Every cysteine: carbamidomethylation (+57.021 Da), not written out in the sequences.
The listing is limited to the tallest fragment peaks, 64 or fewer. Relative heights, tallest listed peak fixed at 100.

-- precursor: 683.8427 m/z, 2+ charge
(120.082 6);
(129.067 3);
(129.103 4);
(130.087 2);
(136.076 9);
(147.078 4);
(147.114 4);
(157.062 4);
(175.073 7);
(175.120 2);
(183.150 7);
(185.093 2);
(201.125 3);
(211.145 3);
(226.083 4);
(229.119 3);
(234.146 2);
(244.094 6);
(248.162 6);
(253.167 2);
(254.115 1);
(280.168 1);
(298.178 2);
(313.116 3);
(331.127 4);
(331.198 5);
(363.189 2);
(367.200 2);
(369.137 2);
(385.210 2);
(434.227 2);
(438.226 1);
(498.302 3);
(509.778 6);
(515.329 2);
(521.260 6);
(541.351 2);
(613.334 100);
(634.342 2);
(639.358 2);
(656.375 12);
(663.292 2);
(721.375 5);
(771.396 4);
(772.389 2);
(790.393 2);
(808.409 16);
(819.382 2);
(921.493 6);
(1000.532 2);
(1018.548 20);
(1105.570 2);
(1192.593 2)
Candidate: SSSSPISSISADTK - 0.99
Theoretical neutral mass: 1365.6624 Da | Explained intensity: 38% | Organism: Arabidopsis thaliana | Precursor neutral mass: 1365.671 Da
Fragment ions: y1 (147.114) | y2 (248.162) | y3 (363.189) | y4 (434.227) | y5 (521.260) | y6 (634.342) | y7 (721.375) | y8 (808.409) | y9 (921.493) | y10 (1018.548) | y10^2 (509.778) | y11 (1105.570) | b2 (175.073) | y1-H2O (129.103) | y1-NH3 (130.087) | y8-H2O (790.393) | y10-H2O (1000.532) | b2-H2O (157.062) | b3-H2O (244.094) | b4-H2O (331.127) | a2 (147.078) | SPI-H2O internal (280.168) | SPI internal (298.178) | SSPI internal (385.210)

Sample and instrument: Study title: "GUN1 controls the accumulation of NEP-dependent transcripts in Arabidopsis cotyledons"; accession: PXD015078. The sample derives from Arabidopsis thaliana. Experimental condition: strain: Col-0; genotype: wild type; material: seedlings (cotyledons); treatment: lincomycin; time: 6 days after sowing; extract: soluble protein fraction. The enzyme used for digestion was trypsin. The instrument in this experiment was Q Exactive.